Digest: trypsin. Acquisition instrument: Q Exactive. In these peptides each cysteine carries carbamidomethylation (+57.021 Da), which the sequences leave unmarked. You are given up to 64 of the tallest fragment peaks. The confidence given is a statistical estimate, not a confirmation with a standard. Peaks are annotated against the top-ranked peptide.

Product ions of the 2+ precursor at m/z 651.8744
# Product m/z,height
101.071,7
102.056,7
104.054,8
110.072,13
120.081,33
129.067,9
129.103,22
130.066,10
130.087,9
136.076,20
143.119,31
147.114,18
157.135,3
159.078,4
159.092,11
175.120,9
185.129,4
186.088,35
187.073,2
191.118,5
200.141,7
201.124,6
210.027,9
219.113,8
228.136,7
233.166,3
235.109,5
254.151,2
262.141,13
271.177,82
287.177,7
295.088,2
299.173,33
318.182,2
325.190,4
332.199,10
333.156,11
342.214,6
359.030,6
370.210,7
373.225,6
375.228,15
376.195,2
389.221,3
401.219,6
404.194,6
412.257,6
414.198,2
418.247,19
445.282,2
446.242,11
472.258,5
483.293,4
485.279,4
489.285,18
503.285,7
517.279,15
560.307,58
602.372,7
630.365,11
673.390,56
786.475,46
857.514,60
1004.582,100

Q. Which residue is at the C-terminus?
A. That is lysine (K).

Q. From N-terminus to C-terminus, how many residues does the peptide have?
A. Its length is 13 residues.

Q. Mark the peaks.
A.
  147.114 y1
  262.141 y2
  375.228 y3
  503.285 y4
  560.307 y5
  673.390 y6
  786.475 y7
  857.514 y8
  1004.582 y9
  129.067 b2
  186.088 b3
  299.173 b4
  446.242 b5
  517.279 b6
  630.365 b7
  129.103 y1-H2O
  130.087 y1-NH3
  485.279 y4-H2O
  101.071 a2
  271.177 a4
  418.247 a5
  489.285 a6
  602.372 a7
  157.135 internal AI-CO
  185.129 internal AI
  191.118 internal FA-CO
  219.113 internal FA
  228.136 internal GGI
  318.182 internal GIF
  332.199 internal IFA
  389.221 internal GIFA
  412.257 internal ILGQ
  414.198 internal GQLD
  445.282 internal IFAI
  120.081 imm F

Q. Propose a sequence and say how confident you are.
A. AGGIFAILGQLDK
ID confidence: near certain, 99%
Also possible: none found